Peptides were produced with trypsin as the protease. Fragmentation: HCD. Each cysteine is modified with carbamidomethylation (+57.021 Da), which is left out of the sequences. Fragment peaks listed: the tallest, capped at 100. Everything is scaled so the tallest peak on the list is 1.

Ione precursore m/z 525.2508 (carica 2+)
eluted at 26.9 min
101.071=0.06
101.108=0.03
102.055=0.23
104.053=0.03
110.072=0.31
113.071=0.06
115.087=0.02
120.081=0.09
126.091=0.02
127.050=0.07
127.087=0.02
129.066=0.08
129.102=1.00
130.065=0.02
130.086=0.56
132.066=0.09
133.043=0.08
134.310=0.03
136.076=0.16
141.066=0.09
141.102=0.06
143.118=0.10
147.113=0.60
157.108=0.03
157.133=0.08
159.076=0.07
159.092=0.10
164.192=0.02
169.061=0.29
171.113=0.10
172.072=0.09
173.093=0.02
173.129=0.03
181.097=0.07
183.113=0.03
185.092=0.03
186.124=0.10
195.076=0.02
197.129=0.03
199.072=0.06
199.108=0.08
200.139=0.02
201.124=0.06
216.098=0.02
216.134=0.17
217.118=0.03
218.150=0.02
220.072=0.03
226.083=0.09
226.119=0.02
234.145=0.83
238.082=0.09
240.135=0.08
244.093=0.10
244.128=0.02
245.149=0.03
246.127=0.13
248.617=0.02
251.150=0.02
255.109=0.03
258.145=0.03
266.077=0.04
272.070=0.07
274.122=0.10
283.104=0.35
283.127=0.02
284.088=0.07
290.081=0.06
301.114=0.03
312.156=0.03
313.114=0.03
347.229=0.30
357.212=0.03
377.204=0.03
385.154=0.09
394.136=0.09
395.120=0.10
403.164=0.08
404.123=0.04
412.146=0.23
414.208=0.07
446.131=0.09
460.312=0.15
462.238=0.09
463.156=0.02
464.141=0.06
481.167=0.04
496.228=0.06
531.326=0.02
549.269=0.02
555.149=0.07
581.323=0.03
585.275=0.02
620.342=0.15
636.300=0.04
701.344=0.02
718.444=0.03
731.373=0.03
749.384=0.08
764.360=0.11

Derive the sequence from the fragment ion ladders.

A precursor at m/z 525.2508 with charge 2+ means a neutral mass of 1048.487 Da.

Start at 19.018 (water plus a proton) and follow the y series from the C-terminus:
y1 147.113: +128.095 = K
y2 234.145: +87.032 = S
y3 347.229: +113.084 = L/I
y4 460.312: +113.083 = L/I
y5 620.342: +160.030 = C(+57.02)
y6 749.384: +129.042 = E
Step from the final y ion to the whole peptide (MH+): 300.11 = possibly H + Y, or N + W

The steps fix [300.11 Da]ECLLSK, where a mass stands for residues that they leave open. Mass does not tell L from I, so L stands for either.

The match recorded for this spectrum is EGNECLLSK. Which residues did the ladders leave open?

300.11 Da is EGN, whose residues add up to 300.107.
Whole peptide: calculated 1048.486 Da, measured 1048.487.

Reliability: 99%
Ions assigned: 101.11 is Imm-K | 102.06 is a1 | 129.10 is y1-H2O | 130.09 is y1-NH3 | 133.04 is Imm-C(cam) | 147.11 is y1 | 159.08 is a2 | 169.06 is b2-H2O | 172.07 is internal-GN | 173.13 is internal-LS-CO | 183.11 is internal-LS-H2O | 201.12 is internal-LS | 216.10 is internal-NE-CO | 216.13 is y2-H2O | 217.12 is y2-NH3 | 226.08 is internal-NE-H2O | 234.15 is y2 | 244.09 is internal-NE | 246.13 is internal-CL-CO | 272.07 is internal-EC-H2O | 274.12 is internal-CL | 283.10 is b3-H2O | 284.09 is b3-NH3 | 290.08 is internal-EC | 301.11 is b3 | 347.23 is y3 | 385.15 is internal-ECL-H2O | 403.16 is internal-ECL | 404.12 is internal-NEC | 412.15 is b4-H2O | 460.31 is y4 | 620.34 is y5 | 731.37 is y6-H2O | 749.38 is y6